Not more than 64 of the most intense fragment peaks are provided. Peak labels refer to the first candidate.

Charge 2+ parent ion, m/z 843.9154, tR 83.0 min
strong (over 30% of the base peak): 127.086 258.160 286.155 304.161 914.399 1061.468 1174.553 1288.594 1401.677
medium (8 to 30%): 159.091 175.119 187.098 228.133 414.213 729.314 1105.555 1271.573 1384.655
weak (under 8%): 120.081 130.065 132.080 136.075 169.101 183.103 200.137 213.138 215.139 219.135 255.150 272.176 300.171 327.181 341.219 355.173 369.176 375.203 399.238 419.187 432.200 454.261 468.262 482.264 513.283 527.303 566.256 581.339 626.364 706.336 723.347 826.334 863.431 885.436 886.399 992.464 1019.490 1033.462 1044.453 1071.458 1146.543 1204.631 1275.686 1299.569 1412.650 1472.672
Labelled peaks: y(8)+ at 1061.468; y(10)+ at 1288.594; b(2)+ at 286.155; y(11)+ at 1401.677; y(7)+ at 914.399; y(2)+ at 304.161; y(9)+ at 1174.553; a(2)+ at 258.160; int. LN at 228.133; immonium W at 159.091; y(1)+ at 175.119; y(5)+ at 729.314; int. WLN at 414.213; y(11)-NH3+ at 1384.655; y(10)-NH3+ at 1271.573; b(3)+ at 399.238; y(4)+ at 566.256; int. LNL at 341.219; immonium F at 120.081; b(5)+ at 626.364; b(4)+ at 513.283; int. WL at 300.171; immonium Y at 136.075; int. WL-CO at 272.176; y(6)-NH3+ at 826.334; y(3)+ at 419.187; int. NLF at 375.203
Putative peptide: VWLNLFANYFDER
ID confidence: firm
Chemical formula: C81H111N19O21; Monoisotopic mass: 1685.8202 Da; Mass error: -2.3 ppm; Explained intensity: 74%; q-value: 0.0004

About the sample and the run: The proteins underwent trypsin digestion.